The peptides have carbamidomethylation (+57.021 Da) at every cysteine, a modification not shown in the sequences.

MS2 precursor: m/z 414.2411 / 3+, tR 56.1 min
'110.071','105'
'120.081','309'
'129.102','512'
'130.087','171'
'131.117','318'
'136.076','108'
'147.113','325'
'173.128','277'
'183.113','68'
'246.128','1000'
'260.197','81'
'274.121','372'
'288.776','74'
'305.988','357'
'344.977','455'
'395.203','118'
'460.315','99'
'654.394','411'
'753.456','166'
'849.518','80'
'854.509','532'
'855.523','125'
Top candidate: ICITVGHSILK, high
PTMs: only the fixed ones
Formula: C55H97N15O15S
Precursor error: +0.4 ppm
Explained intensity: 64%
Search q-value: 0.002
Observed mass: 1239.701 Da
Fragment assignments: y1+ 147.113, y2+ 260.197, y4+ 460.315, y6+ 654.394, y7+ 753.456, y8+ 854.509, b2+ 274.121, y1-H2O+ 129.102, y1-NH3+ 130.087, a2+ 246.128, internal TVGH 395.203, imm(H) 110.071

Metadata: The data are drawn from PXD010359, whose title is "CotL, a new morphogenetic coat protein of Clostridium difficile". Derived from Clostridioides difficile 630. Conditions of this sample: strain: 630; material: spores; extract: total spore proteins, urea 8 M. Cleaved with trypsin. MS/MS on Q Exactive HF, fragmentation by HCD.